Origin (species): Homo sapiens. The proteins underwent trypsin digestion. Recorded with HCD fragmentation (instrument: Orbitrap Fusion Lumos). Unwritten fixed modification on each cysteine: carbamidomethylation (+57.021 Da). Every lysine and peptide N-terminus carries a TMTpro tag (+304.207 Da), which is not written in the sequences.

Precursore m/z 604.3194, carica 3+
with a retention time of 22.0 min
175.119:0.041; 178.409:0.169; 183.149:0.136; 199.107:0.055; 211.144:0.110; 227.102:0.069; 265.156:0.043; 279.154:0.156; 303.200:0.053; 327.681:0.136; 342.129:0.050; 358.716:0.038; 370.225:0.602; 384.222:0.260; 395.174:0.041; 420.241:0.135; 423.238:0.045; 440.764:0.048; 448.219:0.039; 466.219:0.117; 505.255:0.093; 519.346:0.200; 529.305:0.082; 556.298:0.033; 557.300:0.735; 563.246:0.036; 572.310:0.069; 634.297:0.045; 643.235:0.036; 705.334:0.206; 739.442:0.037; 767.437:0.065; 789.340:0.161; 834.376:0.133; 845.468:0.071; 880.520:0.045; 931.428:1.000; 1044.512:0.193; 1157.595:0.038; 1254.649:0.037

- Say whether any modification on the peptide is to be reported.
  Modifications to report: none.

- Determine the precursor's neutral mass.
  The neutral mass is 1809.936 Da, from (m/z − 1.00728) × 3.

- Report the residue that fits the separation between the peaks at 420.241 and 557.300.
  The gap is 137.059, which matches histidine (H), residue mass 137.059.

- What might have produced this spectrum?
  DHPLLPEAEACVR (almost certain)

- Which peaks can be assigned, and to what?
  175.119 → y1
505.255 → y4
634.297 → y5
705.334 → y6
834.376 → y7
931.428 → y8
466.219 → y8++
1044.512 → y9
1157.595 → y10
1254.649 → y11
420.241 → b1
557.300 → b2
279.154 → b2++
327.681 → b3++
767.437 → b4
384.222 → b4++
880.520 → b5
440.764 → b5++
529.305 → a2
739.442 → a4
183.149 → internal-PL-CO
199.107 → internal-PE-CO
211.144 → internal-PL
227.102 → internal-PE

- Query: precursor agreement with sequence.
  Theoretical m/z = 604.3195, thus error = -0.2 ppm.

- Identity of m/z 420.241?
  The ion b1 gives the peak at m/z 420.241; it corresponds to the first residue (D), charge 1+.

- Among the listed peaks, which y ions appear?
  y1, y4, y5, y6, y7, y8, y9, y10 and y11.